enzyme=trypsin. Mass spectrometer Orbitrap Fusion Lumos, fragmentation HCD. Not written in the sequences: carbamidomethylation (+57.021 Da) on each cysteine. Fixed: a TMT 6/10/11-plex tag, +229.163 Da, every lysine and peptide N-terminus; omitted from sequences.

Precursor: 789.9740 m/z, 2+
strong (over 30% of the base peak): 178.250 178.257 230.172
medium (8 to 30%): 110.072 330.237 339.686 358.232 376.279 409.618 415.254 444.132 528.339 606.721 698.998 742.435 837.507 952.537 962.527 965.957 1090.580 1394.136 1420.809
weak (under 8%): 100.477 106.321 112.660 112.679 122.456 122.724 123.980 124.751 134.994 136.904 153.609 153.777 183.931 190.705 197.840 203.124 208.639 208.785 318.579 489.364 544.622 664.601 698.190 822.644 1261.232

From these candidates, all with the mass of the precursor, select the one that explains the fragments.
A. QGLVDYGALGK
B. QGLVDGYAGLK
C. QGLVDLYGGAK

B, peptide QGLVDGYAGLK. For the b and y ions, the match counts are 8 for A, 10 for B and 7 for C.

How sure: 0.99
Fragment ions: 230.172 tag ion, 330.237 a1, 358.232 b1, 376.279 y1, 415.254 b2, 489.364 y2, 528.339 b3, 742.435 b5, 837.507 y6, 952.537 y7, 962.527 b7, 1090.580 b9